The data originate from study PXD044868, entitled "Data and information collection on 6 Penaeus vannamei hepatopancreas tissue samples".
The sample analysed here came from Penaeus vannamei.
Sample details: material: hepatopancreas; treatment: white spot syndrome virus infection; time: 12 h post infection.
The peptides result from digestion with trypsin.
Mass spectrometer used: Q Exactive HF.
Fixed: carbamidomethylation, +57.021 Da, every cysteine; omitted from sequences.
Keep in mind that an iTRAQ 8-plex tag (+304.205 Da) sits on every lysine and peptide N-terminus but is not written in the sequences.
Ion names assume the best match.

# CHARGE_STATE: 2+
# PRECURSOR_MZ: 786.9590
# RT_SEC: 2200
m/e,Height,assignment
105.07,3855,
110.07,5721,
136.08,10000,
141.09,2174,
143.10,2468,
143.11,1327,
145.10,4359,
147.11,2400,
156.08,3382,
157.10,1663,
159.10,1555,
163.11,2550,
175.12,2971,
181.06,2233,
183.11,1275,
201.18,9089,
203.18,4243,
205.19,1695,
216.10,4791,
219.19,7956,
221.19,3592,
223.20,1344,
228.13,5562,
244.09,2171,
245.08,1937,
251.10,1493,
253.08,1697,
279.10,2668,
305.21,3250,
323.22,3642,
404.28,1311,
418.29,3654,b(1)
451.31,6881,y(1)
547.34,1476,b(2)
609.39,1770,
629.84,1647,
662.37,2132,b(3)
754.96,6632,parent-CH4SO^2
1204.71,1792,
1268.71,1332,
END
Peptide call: LEDTM[+15.9949]LVK, 90%
Modified residues: oxidation on M5 | Molecular formula: C55[13C]14H121N15[15N]2O21S | Monoisotopic mass: 1571.9054 Da | Bond coverage: 4 of 7 | Protein match: T-complex protein 1 subunit epsilon (C7M84_020923, A0A3R7P4W6) | Residues: 219-226 | Protein's organism: Penaeus vannamei | Residues whose order the peaks leave open: T4-V7